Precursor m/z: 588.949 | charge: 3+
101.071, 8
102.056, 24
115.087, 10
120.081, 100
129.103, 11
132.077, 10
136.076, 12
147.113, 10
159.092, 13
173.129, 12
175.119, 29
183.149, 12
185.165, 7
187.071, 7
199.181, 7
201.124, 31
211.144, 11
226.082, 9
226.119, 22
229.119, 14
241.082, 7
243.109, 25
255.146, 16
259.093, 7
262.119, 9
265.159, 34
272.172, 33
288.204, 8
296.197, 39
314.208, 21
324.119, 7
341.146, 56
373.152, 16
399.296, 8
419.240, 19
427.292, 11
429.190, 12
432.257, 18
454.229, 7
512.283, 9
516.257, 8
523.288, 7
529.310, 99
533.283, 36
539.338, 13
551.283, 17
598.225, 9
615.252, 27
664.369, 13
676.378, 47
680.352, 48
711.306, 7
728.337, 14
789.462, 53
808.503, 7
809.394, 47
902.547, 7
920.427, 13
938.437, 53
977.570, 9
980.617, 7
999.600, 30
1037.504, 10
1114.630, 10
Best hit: NQWGEIVEEFNFPR (0.99)
Mods: none
Matched intensity: 47%
Species: Homo sapiens
Assignments:
101.071, 8 (imm Q)
102.056, 24 (imm E)
115.087, 10 (unassigned)
120.081, 100 (imm F)
129.103, 11 (unassigned)
132.077, 10 (unassigned)
136.076, 12 (unassigned)
147.113, 10 (unassigned)
159.092, 13 (imm W)
173.129, 12 (unassigned)
175.119, 29 (y1)
183.149, 12 (unassigned)
185.165, 7 (unassigned)
187.071, 7 (internal GE)
199.181, 7 (unassigned)
201.124, 31 (unassigned)
211.144, 11 (unassigned)
226.082, 9 (b2-NH3)
226.119, 22 (unassigned)
229.119, 14 (internal VE)
241.082, 7 (internal EE-H2O)
243.109, 25 (b2)
255.146, 16 (y2-NH3)
259.093, 7 (internal EE)
262.119, 9 (internal FN)
265.159, 34 (unassigned)
272.172, 33 (y2)
288.204, 8 (unassigned)
296.197, 39 (unassigned)
314.208, 21 (unassigned)
324.119, 7 (unassigned)
341.146, 56 (unassigned)
373.152, 16 (internal WGE)
399.296, 8 (unassigned)
419.240, 19 (y3)
427.292, 11 (unassigned)
429.190, 12 (b3)
432.257, 18 (unassigned)
454.229, 7 (unassigned)
512.283, 9 (unassigned)
516.257, 8 (y4-NH3)
523.288, 7 (unassigned)
529.310, 99 (unassigned)
533.283, 36 (y4)
539.338, 13 (unassigned)
551.283, 17 (unassigned)
598.225, 9 (b5-NH3)
615.252, 27 (b5)
664.369, 13 (unassigned)
676.378, 47 (unassigned)
680.352, 48 (y5)
711.306, 7 (b6-NH3)
728.337, 14 (b6)
789.462, 53 (unassigned)
808.503, 7 (unassigned)
809.394, 47 (y6)
902.547, 7 (unassigned)
920.427, 13 (y7-H2O)
938.437, 53 (y7)
977.570, 9 (unassigned)
980.617, 7 (unassigned)
999.600, 30 (unassigned)
1037.504, 10 (y8)
1114.630, 10 (unassigned)
Looks chimeric with: ISIIPQDPILFPGSLR (3+, m/z 589.35): b2 201.124, y2 288.204, b3 314.208, b4 427.292, y4 432.257, y5 529.310, y6 676.378, y7 789.462, y8 902.547, b9 977.570, y9 999.600, y10 1114.630

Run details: Sample organism: Homo sapiens. The peptides result from digestion with trypsin. Note that fragmentation was by HCD.